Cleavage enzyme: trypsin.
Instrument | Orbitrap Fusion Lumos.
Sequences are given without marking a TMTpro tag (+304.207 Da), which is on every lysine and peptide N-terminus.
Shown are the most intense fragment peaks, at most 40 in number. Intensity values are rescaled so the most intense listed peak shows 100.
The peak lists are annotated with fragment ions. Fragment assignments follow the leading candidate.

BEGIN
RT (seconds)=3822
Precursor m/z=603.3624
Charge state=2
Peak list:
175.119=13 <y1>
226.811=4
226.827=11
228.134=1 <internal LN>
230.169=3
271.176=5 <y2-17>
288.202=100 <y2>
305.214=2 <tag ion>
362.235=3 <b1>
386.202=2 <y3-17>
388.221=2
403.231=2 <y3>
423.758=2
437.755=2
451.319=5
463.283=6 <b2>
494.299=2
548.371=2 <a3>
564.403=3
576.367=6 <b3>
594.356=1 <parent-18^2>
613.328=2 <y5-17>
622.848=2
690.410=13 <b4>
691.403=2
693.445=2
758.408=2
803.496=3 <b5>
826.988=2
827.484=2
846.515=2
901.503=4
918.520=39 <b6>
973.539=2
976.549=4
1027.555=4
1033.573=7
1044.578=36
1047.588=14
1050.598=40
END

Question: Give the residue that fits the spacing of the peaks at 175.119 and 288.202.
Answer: The peaks are 113.083 apart, matching leucine or isoleucine (L/I) with residue mass 113.084.

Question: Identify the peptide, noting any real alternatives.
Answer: GTLNLDLR [0.99]

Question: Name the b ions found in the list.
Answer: b1, b2, b3, b4, b5 and b6.